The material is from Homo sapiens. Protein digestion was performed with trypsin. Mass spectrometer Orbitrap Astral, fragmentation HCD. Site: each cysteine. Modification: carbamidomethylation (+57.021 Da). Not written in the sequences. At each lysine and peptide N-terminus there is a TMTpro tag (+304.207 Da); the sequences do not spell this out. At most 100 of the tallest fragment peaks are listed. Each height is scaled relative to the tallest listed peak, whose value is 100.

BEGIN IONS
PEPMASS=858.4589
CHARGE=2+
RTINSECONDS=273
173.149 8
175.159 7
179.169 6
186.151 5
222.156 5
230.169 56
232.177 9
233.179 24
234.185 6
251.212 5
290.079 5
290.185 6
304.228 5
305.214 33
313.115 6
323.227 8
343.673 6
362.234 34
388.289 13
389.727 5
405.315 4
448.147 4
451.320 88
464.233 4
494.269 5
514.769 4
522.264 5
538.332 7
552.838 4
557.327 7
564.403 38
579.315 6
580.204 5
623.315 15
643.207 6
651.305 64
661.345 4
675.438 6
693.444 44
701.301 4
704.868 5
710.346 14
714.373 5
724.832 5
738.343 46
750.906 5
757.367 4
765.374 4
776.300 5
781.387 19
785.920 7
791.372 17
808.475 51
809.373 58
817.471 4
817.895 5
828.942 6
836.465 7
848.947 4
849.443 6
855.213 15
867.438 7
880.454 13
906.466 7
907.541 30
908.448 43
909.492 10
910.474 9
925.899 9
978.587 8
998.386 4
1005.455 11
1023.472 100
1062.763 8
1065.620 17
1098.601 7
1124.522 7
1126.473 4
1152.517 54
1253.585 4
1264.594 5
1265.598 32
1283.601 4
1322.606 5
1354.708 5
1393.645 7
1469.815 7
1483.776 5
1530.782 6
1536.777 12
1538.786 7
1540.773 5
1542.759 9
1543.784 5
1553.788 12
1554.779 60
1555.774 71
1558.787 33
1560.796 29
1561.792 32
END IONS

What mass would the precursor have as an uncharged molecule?
The expression (m/z − 1.00728) × 2 evaluates to 1714.903 Da.

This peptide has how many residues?
The peptide is 10 residues long.

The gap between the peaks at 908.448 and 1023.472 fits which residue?
Taking the difference yields 115.024, in agreement with aspartate (D), residue mass 115.027.

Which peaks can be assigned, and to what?
290.079 → int. CE
305.214 → tag ion
362.234 → b1
448.147 → int. CESA
451.320 → y1
494.269 → a2
522.264 → b2
564.403 → y2
623.315 → a3
651.305 → b3
675.438 → y3-H2O
693.444 → y3
710.346 → a4
738.343 → b4
781.387 → a5
791.372 → b5-H2O
808.475 → y4
809.373 → b5
849.443 → parent-H2O++
880.454 → a6
907.541 → y5
908.448 → b6
978.587 → y6
1005.455 → b7-H2O
1023.472 → b7
1065.620 → y7
1124.522 → a8
1152.517 → b8
1265.598 → b9
1354.708 → y9

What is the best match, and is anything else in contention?
GCESAVDELK - 0.99

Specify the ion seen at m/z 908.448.
The peak at m/z 908.448 comes from b6, that is, the first 6 residues (GCESAV), charge 1+.

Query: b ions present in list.
b1, b2, b3, b4, b5, b6, b7, b8 and b9.

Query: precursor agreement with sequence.
Computed m/z 858.4601, giving -1.4 ppm error.

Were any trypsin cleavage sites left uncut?
It has none.